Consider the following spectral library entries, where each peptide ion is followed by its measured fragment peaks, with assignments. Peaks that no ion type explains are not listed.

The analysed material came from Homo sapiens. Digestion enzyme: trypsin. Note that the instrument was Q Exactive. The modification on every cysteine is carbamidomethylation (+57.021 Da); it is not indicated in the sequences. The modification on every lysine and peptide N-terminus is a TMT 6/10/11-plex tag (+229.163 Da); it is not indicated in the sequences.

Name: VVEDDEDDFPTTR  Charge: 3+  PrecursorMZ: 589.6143
112.086	5	imm R-NH3
120.081	100	imm F
158.092	15	y(1)-NH3
171.112	5	int(PT-CO)
175.118	42	y(1)
181.096	7	int(PT-H2O)
199.107	6	int(PT)
203.066	5	int(DD-CO)
217.081	6	int(ED-CO)
227.066	7	int(ED-H2O)
230.170	72	intact tag
231.060	6	int(DD)
237.637	10	y(4)++
245.076	12	int(ED)
259.139	10	y(2)-NH3
276.166	7	y(2)
301.243	24	a(1)
329.238	52	b(1)
377.214	18	y(3)
400.312	6	a(2)
428.306	42	b(2)
456.257	7	y(4)-H2O
457.239	10	y(4)-NH3
474.266	72	y(4)
529.355	8	a(3)
557.349	26	b(3)
603.329	5	y(5)-H2O
621.334	35	y(5)
672.374	37	b(4)
736.361	8	y(6)
769.393	7	b(5)-H2O
787.401	49	b(5)
851.389	8	y(7)
1031.471	6	b(7)
1146.499	10	b(8)
Reliability: 99%